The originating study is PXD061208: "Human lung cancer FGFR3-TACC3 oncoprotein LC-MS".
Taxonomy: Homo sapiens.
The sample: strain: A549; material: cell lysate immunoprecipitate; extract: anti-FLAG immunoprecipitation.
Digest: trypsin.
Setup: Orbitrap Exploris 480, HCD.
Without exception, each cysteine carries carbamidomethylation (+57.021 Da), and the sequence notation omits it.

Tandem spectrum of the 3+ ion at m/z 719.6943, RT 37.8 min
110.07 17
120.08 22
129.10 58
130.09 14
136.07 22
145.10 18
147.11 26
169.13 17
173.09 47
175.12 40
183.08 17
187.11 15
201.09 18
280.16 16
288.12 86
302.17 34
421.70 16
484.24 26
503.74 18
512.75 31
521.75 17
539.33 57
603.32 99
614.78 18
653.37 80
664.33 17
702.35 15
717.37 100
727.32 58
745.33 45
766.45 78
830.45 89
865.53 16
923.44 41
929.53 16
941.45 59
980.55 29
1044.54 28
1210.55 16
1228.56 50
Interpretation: EAGTKEEPVTADVINPM(+15.99)ALR
Estimated confidence: 99%
Theoretical neutral mass: 2156.0783 Da; Precursor mass error: -8.0 ppm; Intensity explained: 76%; Bond coverage: 11 of 19; Protein: U4/U6.U5 tri-snRNP-associated protein 1 (SART1, O43290); Protein positions: 143-162; Species: Homo sapiens; Order taken from the database: E1-A2, G3-E7, P16-L19
Peak assignments:
* 175.12 = y1
* 603.32 = y5
* 302.17 = y5(2+)
* 717.37 = y6
* 830.45 = y7
* 1044.54 = y9
* 201.09 = b2
* 745.33 = b7
* 421.70 = b8(2+)
* 941.45 = b9
* 521.75 = b10(2+)
* 1228.56 = b12
* 614.78 = b12(2+)
* 653.37 = y6-CH4SO
* 766.45 = y7-CH4SO
* 980.55 = y9-CH4SO
* 183.08 = b2-H2O
* 727.32 = b7-H2O
* 923.44 = b9-H2O
* 512.75 = b10-H2O(2+)
* 1210.55 = b12-H2O
* 173.09 = a2
* 288.12 = TAD internal
* 484.24 = KEEP internal